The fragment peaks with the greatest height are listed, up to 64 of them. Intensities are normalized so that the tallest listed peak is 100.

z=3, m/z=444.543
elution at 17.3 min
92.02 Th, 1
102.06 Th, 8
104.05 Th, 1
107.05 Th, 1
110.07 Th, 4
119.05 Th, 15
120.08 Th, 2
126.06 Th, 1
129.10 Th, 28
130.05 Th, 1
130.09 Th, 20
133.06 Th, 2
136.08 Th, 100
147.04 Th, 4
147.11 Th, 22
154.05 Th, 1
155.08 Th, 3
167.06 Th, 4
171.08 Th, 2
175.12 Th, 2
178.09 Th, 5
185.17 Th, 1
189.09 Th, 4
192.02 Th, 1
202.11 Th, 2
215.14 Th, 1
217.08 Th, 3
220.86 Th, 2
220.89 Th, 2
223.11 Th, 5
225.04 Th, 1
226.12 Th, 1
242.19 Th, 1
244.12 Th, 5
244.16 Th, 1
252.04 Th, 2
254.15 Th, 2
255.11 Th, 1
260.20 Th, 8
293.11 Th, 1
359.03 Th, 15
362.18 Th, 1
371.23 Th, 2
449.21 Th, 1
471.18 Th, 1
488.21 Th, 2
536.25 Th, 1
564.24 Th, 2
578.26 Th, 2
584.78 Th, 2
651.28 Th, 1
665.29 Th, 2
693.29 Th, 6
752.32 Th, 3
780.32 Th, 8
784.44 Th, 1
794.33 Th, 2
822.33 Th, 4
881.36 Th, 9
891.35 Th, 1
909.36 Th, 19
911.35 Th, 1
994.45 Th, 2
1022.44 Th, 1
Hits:
- YSEDRYEEIK [0.90]
Mods: none
Share of listed intensity explained: 58%
Bonds covered: 4 of 9
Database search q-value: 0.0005
Source protein: Elongation factor 1-alpha (PF3D7_1357000, Q8I0P6)
Position in protein: 160-169
Taxon: Plasmodium falciparum
Fragment ions:
y_1 +K	147.11
y_2 +I	260.20
y_9 2+	584.78
b_5	651.28
y_1-H2O	129.10
y_1-NH3	130.09
y_2-H2O	242.19
y_3-H2O	371.23
a_2	223.11
internal SE-CO	189.09
internal SE	217.08
internal YE	293.11
internal RYE	449.21
internal SEDR	488.21
internal EDRY	564.24
internal RYEE	578.26
imm E	102.06
imm Y	136.08

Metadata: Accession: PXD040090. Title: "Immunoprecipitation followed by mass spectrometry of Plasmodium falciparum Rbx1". The origin of the sample is Plasmodium falciparum 3D7. Experimental condition: genotype: episomal PfRbx1-myc expression; treatment: Myc-Trap immunoprecipitation; extract: anti-Myc immunoprecipitate eluate. Proteolysis was carried out with trypsin. Acquisition details: instrument Q Exactive HF, fragmentation HCD.